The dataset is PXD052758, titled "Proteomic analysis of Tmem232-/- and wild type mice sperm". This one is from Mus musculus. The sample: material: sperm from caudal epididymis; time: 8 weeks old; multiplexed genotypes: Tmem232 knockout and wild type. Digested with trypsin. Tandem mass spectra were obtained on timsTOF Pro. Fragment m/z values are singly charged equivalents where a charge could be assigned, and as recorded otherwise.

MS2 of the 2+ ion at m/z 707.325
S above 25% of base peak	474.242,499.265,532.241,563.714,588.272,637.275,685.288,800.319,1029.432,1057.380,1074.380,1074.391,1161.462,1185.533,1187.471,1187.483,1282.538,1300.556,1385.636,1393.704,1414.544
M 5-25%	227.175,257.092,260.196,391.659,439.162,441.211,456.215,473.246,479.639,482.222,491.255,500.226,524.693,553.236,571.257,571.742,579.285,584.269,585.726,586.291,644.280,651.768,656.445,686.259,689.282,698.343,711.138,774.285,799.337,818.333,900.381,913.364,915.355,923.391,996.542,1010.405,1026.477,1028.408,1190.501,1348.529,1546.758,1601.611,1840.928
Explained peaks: 1187.471 -> y10, 1300.556 -> y11, 474.242 -> y4-NH3, 1282.538 -> y11-H2O, 585.726 -> y10-NH3²⁺, 227.175 -> b2, 923.391 -> b8, 260.196 -> y2
Rank 1: LIM[Oxidation]DGM[Oxidation]TEAC[Carbamidomethyl]IK
P(correct): 0.90
Close rivals: none
Modifications: oxidation on M3, oxidation on M6 and carbamidomethylation on C10; Calculated monoisotopic mass: 1412.6350 Da; Intensity explained: 16%; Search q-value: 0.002